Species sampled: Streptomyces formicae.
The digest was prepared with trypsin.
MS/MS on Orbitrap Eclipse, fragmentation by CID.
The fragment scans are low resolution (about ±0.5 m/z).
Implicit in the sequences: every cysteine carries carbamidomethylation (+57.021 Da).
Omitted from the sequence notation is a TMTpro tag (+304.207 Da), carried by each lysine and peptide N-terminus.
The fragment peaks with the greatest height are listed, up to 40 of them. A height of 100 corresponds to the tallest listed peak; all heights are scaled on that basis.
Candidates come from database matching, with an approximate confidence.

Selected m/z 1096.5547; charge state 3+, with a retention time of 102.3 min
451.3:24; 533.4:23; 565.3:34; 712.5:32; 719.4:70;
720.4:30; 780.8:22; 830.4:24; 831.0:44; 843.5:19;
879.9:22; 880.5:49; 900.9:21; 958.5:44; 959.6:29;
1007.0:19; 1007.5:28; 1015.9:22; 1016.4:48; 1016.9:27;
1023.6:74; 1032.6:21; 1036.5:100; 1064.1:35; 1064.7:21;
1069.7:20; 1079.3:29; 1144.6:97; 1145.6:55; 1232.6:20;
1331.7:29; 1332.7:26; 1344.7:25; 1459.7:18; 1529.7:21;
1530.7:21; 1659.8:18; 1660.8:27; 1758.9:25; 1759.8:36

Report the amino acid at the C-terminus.
K, lysine.

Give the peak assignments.
451.3: y1 +K | 565.3: y2 +N | 712.5: y3 +F | 843.5: y4 +M | 958.5: y5 +D | 1144.6: y7 +GE | 1344.7: y9 +SI | 1529.7: y11 +AN | 533.4: b2 +DI | 719.4: b3 +W | 1032.6: b6 +PSE | 1232.6: b8 +AE | 1331.7: b9 +V | 1659.8: b12 +NDV | 830.4: b12^2 | 1758.9: b13 +V | 879.9: b13^2 | 1016.4: b16^2 +ANS | 1007.0: b16-H2O^2 | 720.4: b3 iso1 | 959.6: y5 iso1 | 1145.6: y7 iso1 | 1332.7: b9 iso1 | 1530.7: y11 iso1

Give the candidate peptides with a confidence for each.
DIWPSEAEVNDVVANSIGEDMFNK, secure

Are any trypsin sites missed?
There are none.

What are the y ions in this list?
y1, y2, y3, y4, y5, y7, y9 and y11.